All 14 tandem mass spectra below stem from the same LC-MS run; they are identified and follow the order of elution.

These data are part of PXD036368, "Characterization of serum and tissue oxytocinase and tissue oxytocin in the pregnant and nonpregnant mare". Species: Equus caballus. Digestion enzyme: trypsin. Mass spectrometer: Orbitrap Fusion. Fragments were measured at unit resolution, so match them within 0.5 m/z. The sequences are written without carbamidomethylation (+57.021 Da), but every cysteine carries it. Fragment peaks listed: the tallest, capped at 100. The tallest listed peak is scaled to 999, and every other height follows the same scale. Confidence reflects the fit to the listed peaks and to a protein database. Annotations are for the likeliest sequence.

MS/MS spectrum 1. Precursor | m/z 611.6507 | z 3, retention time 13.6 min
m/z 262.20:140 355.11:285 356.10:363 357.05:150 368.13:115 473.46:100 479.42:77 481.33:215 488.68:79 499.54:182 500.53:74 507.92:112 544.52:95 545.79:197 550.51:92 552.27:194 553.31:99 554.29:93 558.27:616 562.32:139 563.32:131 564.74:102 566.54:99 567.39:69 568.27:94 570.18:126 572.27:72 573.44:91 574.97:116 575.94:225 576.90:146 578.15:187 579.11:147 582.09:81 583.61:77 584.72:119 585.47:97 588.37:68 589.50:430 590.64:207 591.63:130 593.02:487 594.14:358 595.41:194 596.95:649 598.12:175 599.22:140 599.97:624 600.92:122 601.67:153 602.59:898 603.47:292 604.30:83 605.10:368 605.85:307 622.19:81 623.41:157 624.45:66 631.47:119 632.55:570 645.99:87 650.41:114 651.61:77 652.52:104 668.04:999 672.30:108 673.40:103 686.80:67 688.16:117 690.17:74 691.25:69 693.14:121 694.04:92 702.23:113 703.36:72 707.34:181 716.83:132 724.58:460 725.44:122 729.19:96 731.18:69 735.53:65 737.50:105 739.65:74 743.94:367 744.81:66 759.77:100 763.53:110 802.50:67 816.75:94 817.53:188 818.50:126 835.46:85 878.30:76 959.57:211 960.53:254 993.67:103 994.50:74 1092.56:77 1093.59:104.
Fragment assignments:
* 368.13 = b4-H2O
* 473.46 = y4
* 544.52 = y5
* 552.27 = b6-H2O
* 566.54 = b12^2
* 568.27 = y11^2
* 570.18 = b6
* 593.02 = b13-H2O^2
* 596.95 = y12^2
* 623.41 = b7-H2O or y13-H2O^2
* 631.47 = y6
* 632.55 = y13^2
* 668.04 = y14^2
* 702.23 = y7
* 724.58 = y15^2
* 737.50 = b16^2
* 835.46 = b9
Plausible peptides: {"EANALAAGHPAQASAINAR": "99%"}
Formula: C76H125N27O26
Theoretical neutral mass: 1831.9289 Da
Share of listed intensity explained: 26%
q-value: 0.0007

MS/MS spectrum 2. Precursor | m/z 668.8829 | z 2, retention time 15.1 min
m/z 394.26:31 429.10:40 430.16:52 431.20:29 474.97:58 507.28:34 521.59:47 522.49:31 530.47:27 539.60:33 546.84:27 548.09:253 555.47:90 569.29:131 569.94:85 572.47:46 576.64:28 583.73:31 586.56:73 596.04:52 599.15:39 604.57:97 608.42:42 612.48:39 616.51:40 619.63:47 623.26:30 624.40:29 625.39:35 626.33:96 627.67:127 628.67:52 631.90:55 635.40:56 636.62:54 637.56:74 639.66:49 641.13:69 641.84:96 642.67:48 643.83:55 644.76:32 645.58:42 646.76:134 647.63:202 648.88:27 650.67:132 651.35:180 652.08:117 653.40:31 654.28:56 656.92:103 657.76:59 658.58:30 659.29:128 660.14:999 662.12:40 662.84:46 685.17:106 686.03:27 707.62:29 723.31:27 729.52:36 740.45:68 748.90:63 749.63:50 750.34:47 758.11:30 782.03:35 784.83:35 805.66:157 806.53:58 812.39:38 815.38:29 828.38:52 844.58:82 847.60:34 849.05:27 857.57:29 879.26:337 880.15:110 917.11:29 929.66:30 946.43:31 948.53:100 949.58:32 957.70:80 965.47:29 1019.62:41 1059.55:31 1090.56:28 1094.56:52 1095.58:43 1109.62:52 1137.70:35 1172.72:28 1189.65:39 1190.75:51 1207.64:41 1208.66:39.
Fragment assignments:
* 548.09 = y9^2
* 604.57 = y10^2
* 608.42 = b5
* 660.14 = precursor-H2O^2
* 729.52 = y6
* 844.58 = y7
* 946.43 = b8-H2O
* 957.70 = y8
* 1059.55 = b9-H2O
* 1094.56 = y9
* 1095.58 = y9 M+1
* 1172.72 = b10-H2O
* 1207.64 = y10
* 1208.66 = y10 M+1
Plausible peptides: {"ELHLDNNKLIK": "95%"}
Formula: C59H101N17O18
Theoretical neutral mass: 1335.7510 Da
Share of listed intensity explained: 26%
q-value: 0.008

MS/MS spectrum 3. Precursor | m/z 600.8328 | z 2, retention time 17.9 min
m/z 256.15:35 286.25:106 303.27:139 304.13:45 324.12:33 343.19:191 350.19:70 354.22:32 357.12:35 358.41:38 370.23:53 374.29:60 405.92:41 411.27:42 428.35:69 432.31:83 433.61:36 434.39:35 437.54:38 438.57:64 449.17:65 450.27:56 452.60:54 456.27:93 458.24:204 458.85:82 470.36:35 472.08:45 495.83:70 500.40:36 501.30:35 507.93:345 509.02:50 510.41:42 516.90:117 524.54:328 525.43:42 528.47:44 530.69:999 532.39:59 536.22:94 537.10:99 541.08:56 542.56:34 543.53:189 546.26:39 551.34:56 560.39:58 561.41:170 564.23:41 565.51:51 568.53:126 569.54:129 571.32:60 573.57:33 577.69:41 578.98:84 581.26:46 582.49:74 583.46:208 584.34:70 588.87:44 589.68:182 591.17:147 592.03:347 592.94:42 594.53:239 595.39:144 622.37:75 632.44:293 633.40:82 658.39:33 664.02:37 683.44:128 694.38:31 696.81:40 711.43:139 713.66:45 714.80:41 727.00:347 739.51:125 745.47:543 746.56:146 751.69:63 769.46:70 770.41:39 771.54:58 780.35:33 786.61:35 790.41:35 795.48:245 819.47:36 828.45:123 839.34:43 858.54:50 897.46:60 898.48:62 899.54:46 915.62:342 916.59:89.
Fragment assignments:
* 286.25 = b3
* 303.27 = y2
* 343.19 = b4
* 432.31 = y3
* 456.27 = b5
* 507.93 = y9^2
* 543.53 = y10^2
* 561.41 = y4
* 569.54 = b6
* 592.03 = precursor-H2O^2
* 632.44 = y5
* 633.40 = y5 M+1
* 745.47 = y6
* 746.56 = y6 M+1
* 769.46 = b8
* 770.41 = b8 M+1
* 858.54 = y7
* 915.62 = y8
* 916.59 = y8 M+1
Plausible peptides: {"DAVGILAEEKR": "99%"}
Formula: C51H89N15O18
Theoretical neutral mass: 1199.6510 Da
Share of listed intensity explained: 33%
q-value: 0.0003

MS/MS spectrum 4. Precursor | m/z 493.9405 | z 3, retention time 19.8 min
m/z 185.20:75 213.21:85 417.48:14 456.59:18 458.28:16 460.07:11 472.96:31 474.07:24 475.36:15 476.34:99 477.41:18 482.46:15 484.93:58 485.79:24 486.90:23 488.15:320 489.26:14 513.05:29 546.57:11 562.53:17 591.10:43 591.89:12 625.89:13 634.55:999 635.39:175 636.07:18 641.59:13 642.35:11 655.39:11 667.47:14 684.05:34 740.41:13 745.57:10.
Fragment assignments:
* 185.20 = a2
* 213.21 = b2
* 488.15 = precursor-H2O^3
* 513.05 = y9^2
* 591.10 = y11^2
* 634.55 = y12^2
* 684.05 = y13^2
Plausible peptides: {"LVSGVANALAHKYH": "99%"}
Formula: C67H106N20O18
Theoretical neutral mass: 1478.7994 Da
Share of listed intensity explained: 69%
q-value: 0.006

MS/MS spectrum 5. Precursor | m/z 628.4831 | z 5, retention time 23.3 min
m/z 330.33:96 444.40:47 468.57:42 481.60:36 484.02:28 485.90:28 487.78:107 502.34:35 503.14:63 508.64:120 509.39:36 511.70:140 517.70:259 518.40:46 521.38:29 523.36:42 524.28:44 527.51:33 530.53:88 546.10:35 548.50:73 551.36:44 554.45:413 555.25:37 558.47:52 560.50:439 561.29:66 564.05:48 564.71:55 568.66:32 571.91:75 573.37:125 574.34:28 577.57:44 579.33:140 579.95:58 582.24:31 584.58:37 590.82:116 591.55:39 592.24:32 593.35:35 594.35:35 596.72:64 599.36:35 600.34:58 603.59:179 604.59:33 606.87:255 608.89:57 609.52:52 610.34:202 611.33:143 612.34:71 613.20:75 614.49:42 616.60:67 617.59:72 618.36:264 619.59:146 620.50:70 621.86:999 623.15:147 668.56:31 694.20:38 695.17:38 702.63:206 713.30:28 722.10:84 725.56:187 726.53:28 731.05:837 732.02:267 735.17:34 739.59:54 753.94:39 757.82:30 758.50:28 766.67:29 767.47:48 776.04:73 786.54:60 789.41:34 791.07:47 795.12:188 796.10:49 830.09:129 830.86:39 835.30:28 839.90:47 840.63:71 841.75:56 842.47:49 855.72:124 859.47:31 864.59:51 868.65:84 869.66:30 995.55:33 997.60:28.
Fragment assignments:
* 487.78 = y14^3
* 508.64 = b9^2
* 517.70 = b14^3
* 530.53 = y15^3
* 560.50 = b15^3
* 702.63 = y13^2 or y20-H2O^3
* 725.56 = b13^2
* 731.05 = y14^2
* 795.12 = y15^2
* 842.47 = y7
* 868.65 = b16^2
Plausible peptides: {"GDHGFHVHEFGDNTQGCTTAGAHFNPLSK": "99%"}
Formula: C135H192N42O44S
Theoretical neutral mass: 3137.3798 Da
Share of listed intensity explained: 26%
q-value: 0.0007

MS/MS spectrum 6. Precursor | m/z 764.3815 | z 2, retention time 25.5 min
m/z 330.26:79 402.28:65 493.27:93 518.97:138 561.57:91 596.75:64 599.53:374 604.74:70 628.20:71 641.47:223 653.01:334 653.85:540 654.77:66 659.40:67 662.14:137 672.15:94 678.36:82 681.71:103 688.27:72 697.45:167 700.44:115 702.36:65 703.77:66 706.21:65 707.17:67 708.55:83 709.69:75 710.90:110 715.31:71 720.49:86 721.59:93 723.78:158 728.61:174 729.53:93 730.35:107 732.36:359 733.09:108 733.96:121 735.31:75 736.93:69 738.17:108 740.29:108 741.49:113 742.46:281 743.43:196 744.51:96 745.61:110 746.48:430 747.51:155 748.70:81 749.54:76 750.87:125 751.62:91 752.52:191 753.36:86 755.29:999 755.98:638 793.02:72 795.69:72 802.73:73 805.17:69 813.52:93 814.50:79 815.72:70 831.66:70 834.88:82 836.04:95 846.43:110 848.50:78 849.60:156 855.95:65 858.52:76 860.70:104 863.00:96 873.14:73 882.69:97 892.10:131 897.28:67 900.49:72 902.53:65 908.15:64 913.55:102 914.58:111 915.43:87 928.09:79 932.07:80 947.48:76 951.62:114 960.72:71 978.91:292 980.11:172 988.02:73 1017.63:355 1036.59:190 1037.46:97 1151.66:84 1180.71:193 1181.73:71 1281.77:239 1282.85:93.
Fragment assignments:
* 330.26 = b3-H2O
* 402.28 = y4
* 493.27 = b4-H2O
* 641.47 = y12^2
* 697.45 = b6-H2O
* 715.31 = b6
* 742.46 = y7
* 755.29 = precursor-H2O^2
* 795.69 = y8-H2O
* 813.52 = y8
* 900.49 = b8
* 960.72 = y9
* 1017.63 = y10
* 1180.71 = y11
* 1181.73 = y11 M+1
* 1281.77 = y12
* 1282.85 = y12 M+1
Plausible peptides: {"M(+15.99)VTYGM(+15.99)ANLLTGPK": "99%"}
Formula: C66H110N16O21S2
Theoretical neutral mass: 1526.7473 Da
Share of listed intensity explained: 24%
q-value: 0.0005

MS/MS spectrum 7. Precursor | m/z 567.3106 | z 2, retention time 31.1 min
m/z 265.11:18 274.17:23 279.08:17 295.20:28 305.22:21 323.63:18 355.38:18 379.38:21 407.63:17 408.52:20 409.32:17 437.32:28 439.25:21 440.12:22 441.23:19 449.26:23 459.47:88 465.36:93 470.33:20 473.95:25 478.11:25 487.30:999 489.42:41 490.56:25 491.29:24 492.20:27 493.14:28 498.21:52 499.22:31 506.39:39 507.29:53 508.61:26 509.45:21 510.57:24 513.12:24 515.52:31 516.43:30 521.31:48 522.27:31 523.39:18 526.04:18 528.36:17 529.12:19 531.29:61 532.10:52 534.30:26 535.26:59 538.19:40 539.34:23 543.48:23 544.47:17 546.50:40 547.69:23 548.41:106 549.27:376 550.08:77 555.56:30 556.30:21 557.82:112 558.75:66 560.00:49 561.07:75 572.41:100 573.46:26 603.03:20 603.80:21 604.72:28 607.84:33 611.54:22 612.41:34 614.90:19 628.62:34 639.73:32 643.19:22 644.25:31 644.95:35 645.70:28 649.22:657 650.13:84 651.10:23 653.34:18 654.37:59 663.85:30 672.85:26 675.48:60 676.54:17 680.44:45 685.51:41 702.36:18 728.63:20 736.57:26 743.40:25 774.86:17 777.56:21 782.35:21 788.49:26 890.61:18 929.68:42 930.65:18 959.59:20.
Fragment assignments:
* 449.26 = b4
* 459.47 = y4
* 465.36 = y8^2
* 572.41 = y5
* 573.46 = y5 M+1
* 675.48 = b6
* 676.54 = b6 M+1
* 685.51 = y6
* 929.68 = y8
* 930.65 = y8 M+1
* 959.59 = b9
Plausible peptides: {"M(+15.99)GPFLLNAVR": "90%"}
Formula: C51H84N14O13S
Theoretical neutral mass: 1132.6063 Da
Share of listed intensity explained: 10%
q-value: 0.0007

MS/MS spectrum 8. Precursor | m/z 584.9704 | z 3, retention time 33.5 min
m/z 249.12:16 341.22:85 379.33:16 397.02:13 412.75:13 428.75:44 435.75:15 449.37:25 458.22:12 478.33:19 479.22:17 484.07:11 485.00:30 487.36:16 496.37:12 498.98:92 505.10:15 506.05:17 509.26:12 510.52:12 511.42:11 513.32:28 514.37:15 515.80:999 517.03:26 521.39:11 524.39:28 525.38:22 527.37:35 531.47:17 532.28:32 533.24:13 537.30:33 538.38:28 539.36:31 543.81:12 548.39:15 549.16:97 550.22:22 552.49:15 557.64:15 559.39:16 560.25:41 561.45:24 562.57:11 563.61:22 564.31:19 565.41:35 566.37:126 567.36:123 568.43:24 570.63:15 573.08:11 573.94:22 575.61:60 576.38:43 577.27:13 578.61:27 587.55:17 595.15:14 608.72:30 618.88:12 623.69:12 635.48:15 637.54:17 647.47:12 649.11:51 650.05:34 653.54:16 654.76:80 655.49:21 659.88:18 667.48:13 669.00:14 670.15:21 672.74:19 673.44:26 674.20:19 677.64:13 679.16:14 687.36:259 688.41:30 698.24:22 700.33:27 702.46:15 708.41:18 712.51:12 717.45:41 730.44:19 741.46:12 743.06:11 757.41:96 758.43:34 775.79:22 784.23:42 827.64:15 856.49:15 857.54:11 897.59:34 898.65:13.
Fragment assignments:
* 428.75 = y8^2
* 498.98 = b9^2
* 527.37 = b10^2
* 537.30 = y5
* 700.33 = y6
* 757.41 = y7
* 758.43 = y7 M+1
* 897.59 = b8
* 898.65 = b8 M+1
Plausible peptides: {"YLDHGVLVVGYGFEGK": "90%"}
Formula: C83H121N19O23
Theoretical neutral mass: 1751.8883 Da
Share of listed intensity explained: 11%
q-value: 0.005

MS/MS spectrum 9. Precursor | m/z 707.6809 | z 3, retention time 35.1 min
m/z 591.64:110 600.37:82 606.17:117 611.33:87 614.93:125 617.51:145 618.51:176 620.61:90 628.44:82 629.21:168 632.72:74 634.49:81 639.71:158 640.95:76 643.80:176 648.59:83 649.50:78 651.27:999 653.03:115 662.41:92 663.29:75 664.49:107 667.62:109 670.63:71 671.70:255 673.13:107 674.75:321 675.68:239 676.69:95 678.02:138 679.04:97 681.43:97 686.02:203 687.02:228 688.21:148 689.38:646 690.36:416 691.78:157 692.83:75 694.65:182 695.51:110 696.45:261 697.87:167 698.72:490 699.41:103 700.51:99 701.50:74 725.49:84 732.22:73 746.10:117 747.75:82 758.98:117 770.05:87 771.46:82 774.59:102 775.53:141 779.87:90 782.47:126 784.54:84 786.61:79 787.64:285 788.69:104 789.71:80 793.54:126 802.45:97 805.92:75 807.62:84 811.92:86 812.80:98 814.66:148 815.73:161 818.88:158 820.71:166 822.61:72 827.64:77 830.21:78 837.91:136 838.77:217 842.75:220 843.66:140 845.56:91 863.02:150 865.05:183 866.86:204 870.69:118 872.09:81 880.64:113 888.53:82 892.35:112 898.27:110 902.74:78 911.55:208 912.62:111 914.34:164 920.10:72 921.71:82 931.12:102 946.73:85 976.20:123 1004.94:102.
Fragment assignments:
* 611.33 = y5
* 651.27 = y16^3
* 698.72 = b12^2
* 725.49 = y6
* 911.55 = y8
* 912.62 = y8 M+1
* 976.20 = y16^2
Plausible peptides: {"LGPNDQYKFFSVNVDYSK": "90%"}
Formula: C98H141N23O30
Theoretical neutral mass: 2120.0215 Da
Share of listed intensity explained: 15%
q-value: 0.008

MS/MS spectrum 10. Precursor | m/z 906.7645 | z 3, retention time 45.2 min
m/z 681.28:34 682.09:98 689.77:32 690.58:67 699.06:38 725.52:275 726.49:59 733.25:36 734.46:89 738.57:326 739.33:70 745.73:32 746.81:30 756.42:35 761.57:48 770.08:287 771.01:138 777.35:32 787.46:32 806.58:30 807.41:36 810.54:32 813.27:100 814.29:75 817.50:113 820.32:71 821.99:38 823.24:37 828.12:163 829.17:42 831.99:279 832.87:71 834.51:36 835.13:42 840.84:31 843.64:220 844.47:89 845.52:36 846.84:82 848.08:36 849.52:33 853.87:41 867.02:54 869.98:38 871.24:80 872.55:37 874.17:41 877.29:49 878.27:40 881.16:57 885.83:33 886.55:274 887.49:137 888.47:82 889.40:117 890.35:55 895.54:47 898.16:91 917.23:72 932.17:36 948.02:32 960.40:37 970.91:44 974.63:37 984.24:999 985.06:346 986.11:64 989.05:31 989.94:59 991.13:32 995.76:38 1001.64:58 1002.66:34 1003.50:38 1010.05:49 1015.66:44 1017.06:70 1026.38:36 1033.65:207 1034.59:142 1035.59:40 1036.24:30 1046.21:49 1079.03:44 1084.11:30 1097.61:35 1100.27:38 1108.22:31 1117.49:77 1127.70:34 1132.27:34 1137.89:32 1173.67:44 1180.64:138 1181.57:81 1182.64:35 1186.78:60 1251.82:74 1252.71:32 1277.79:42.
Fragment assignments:
* 725.52 = b14-H2O^2
* 734.46 = b14^2
* 770.08 = b15^2
* 843.64 = b16^2
* 886.55 = y8
* 887.49 = y8 M+1
* 1033.65 = y9
* 1034.59 = y9 M+1
* 1180.64 = y10
Plausible peptides: {"ATIANM(+15.99)CPEYGATAAFFPVDEVSIK": "90%"}
Formula: C121H184N28O39S2
Theoretical neutral mass: 2717.2717 Da
Share of listed intensity explained: 22%
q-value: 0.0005

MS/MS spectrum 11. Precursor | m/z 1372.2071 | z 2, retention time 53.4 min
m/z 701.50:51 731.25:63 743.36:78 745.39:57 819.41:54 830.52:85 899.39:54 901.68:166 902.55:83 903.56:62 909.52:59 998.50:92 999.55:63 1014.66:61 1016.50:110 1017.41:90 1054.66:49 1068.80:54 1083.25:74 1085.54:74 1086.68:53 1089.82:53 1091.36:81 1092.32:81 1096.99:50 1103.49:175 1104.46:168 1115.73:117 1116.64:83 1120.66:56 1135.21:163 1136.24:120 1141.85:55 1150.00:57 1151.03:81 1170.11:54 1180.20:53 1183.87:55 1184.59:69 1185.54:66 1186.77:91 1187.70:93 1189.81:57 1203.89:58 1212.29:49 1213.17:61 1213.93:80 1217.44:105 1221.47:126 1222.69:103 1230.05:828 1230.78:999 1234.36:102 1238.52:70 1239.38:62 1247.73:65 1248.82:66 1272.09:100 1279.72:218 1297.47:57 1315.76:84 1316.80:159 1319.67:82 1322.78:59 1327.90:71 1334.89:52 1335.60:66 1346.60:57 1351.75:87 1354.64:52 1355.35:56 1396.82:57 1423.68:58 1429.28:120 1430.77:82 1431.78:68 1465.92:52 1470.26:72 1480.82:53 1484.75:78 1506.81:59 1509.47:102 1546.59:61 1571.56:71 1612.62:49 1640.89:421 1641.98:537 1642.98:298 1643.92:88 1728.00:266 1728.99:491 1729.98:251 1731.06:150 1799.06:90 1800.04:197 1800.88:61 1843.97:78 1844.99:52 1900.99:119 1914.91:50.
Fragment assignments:
* 701.50 = y6
* 743.36 = b7
* 830.52 = y7
* 901.68 = y8
* 902.55 = y8 M+1
* 998.50 = b10-H2O
* 999.55 = b10-H2O M+1
* 1014.66 = y9
* 1016.50 = b10
* 1017.41 = b10 M+1
* 1085.54 = b11-H2O
* 1086.68 = b11-H2O M+1
* 1092.32 = y21-H2O^2
* 1103.49 = b11
* 1115.73 = y10
* 1116.64 = y10 M+1
* 1186.77 = y11
* 1230.05 = y23^2
* 1315.76 = y12
* 1430.77 = y13
* 1431.78 = y13 M+1
* 1640.89 = y15
* 1728.00 = y16
* 1799.06 = y17
Plausible peptides: {"GEVPCTVTTASPLDEATLAELQTVLK": "99%"}
Formula: C118H199N29O43S
Theoretical neutral mass: 2742.3997 Da
Share of listed intensity explained: 29%
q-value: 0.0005

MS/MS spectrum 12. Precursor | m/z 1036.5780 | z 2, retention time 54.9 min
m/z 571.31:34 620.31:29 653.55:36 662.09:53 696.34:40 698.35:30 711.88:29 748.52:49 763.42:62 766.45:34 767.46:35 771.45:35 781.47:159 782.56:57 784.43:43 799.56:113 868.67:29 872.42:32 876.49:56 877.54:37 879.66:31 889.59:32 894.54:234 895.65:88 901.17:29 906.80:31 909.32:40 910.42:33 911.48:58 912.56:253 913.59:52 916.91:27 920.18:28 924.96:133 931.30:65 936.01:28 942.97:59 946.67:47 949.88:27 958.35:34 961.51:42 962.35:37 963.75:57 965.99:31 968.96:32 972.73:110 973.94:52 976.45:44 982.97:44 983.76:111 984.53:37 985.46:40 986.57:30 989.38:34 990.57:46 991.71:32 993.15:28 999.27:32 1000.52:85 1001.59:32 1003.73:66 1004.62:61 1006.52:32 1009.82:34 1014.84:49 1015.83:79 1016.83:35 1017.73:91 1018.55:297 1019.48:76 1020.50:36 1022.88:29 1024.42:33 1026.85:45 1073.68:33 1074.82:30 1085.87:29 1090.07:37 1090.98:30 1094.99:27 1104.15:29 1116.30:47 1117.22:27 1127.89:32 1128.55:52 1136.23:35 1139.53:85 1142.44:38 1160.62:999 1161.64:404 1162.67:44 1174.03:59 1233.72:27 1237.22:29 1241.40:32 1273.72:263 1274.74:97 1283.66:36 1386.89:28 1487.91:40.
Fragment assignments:
* 771.45 = a7
* 781.47 = b7-H2O
* 799.56 = b7
* 894.54 = b8-H2O
* 912.56 = b8
* 913.59 = b8 M+1
* 1160.62 = y10
* 1161.64 = y10 M+1
* 1273.72 = y11
* 1274.74 = y11 M+1
* 1386.89 = y12
* 1487.91 = y13
Plausible peptides: {"EITIQTILPPSDVYELLK": "90%"}
Formula: C96H158N20O30
Theoretical neutral mass: 2071.1453 Da
Share of listed intensity explained: 39%
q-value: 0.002

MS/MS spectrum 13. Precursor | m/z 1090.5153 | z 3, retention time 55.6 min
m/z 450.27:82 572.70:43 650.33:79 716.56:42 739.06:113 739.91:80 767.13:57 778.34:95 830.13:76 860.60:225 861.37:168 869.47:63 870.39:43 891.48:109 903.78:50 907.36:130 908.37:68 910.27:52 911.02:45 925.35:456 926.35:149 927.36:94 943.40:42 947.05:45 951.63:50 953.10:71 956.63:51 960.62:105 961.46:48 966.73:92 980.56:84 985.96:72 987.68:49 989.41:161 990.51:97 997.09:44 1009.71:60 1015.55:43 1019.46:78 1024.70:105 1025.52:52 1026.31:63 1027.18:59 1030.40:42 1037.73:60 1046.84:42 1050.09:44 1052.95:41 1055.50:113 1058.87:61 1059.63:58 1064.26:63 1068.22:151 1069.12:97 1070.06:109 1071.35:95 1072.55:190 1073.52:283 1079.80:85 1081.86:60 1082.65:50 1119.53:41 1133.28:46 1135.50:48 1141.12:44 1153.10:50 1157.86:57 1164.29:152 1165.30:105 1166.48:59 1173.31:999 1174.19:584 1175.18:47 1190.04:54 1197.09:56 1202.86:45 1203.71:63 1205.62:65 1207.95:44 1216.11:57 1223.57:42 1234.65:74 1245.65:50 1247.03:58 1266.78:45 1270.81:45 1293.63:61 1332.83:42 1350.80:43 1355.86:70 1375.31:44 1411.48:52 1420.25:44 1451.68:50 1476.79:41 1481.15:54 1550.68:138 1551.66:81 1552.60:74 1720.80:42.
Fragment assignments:
* 450.27 = y3
* 650.33 = y5
* 739.06 = y12^2
* 778.34 = y6
* 860.60 = y14^2
* 891.48 = y7
* 907.36 = b8-H2O
* 908.37 = b8-H2O M+1
* 925.35 = b8
* 926.35 = b8 M+1
* 960.62 = y16^2
* 989.41 = y17^2
* 990.51 = y8
* 1024.70 = y18^2
* 1068.22 = y19^2
* 1119.53 = y9
* 1135.50 = b10
* 1164.29 = y21-H2O^2
* 1173.31 = y21^2
* 1190.04 = b22^2
* 1293.63 = b12
* 1451.68 = b14
* 1476.79 = y12
* 1550.68 = b15
* 1551.66 = b15 M+1
Plausible peptides: {"M(+15.99)YPTDDSVPLSAGTVDQPLFEVIQEAM(+15.99)QR": "99%"}
Formula: C141H221N35O50S2
Theoretical neutral mass: 3268.5268 Da
Share of listed intensity explained: 41%
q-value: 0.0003

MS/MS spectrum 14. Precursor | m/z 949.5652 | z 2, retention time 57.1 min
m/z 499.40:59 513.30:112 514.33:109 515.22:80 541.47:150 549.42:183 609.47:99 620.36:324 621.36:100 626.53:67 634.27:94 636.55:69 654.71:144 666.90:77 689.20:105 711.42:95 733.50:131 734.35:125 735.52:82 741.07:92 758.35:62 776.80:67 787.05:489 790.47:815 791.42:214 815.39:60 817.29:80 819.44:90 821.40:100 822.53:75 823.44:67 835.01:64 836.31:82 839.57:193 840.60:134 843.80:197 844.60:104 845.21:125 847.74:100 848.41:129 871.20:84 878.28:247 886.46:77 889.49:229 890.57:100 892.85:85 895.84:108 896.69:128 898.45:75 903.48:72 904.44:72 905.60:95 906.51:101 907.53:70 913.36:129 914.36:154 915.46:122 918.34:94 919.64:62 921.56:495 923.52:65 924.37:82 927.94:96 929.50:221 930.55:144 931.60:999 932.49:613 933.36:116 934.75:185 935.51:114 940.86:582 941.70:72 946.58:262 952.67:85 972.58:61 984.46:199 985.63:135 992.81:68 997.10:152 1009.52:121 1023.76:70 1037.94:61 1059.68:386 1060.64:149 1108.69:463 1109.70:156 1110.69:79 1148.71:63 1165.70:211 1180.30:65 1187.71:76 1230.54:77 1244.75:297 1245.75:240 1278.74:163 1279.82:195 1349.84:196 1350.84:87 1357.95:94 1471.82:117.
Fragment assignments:
* 513.30 = a6
* 541.47 = b6
* 549.42 = y4
* 620.36 = y5
* 621.36 = y5 M+1
* 626.53 = a7
* 636.55 = b7-H2O
* 711.42 = b8
* 733.50 = y6
* 787.05 = y16^2
* 790.47 = y7
* 791.42 = y7 M+1
* 839.57 = b9
* 840.60 = b9 M+1
* 889.49 = y8
* 890.57 = y8 M+1
* 929.50 = y9-NH3
* 930.55 = y9-NH3 M+1
* 940.86 = precursor-H2O^2
* 946.58 = y9
* 952.67 = b10
* 1059.68 = y10
* 1060.64 = y10 M+1
* 1108.69 = b12
* 1109.70 = b12 M+1
* 1148.71 = b13-NH3
* 1165.70 = b13
* 1187.71 = y11
* 1244.75 = y12
* 1245.75 = y12 M+1
* 1278.74 = b14
* 1349.84 = b15
* 1350.84 = b15 M+1
* 1357.95 = y13
* 1471.82 = y15
Plausible peptides: {"VLITGGLGQLGVGLANFLR": "99%"}
Formula: C87H148N24O23
Theoretical neutral mass: 1897.1149 Da
Share of listed intensity explained: 47%
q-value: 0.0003